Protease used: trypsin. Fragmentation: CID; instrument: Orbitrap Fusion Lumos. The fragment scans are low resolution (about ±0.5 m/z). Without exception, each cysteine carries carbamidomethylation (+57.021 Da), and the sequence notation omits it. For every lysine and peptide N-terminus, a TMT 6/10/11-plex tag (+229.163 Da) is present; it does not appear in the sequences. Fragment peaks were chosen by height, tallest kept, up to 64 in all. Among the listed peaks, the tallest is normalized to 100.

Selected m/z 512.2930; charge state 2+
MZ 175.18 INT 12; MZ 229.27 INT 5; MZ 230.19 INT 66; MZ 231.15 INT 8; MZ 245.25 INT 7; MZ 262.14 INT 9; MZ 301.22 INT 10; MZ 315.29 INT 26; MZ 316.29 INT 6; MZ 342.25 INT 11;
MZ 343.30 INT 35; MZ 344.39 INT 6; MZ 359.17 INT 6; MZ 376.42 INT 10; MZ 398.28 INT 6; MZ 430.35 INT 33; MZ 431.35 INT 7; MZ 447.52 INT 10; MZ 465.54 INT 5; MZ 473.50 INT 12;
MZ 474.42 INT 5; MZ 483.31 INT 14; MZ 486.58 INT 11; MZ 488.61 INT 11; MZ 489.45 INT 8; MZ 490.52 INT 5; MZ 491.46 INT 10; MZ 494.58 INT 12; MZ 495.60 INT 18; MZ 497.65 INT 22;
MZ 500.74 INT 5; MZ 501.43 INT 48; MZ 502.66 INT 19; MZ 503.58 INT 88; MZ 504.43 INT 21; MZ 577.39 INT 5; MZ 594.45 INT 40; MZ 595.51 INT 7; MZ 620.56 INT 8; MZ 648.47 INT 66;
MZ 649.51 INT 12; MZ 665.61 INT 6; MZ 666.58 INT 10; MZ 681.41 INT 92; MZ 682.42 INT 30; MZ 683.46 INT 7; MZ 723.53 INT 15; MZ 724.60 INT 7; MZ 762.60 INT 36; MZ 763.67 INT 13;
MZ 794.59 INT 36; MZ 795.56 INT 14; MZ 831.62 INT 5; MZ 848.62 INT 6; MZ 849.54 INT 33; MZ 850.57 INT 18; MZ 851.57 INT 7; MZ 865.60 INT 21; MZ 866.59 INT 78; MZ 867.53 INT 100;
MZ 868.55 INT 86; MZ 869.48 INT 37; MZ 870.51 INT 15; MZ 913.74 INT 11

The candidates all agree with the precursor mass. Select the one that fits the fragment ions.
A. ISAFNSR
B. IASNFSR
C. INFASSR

The answer is A. The matched b and y ions number 11 for A, 7 for B and 6 for C.

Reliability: near certain
Peak identities:
ion	m/z
y1	175.18
y2-NH3	245.25
y2	262.14
a1	315.29
b1	343.30
y3-NH3	359.17
b2	430.35
b2 iso1	431.35
a3	473.50
b3-H2O	483.31
b3	501.43
prec-H2O++	503.58
y5-NH3	577.39
y5	594.45
y5 iso1	595.51
a4	620.56
b4	648.47
b4 iso1	649.51
y6	681.41
y6 iso1	682.42
b5	762.60
b5 iso1	763.67
b6-H2O	831.62
b6	849.54
b6 iso1	850.57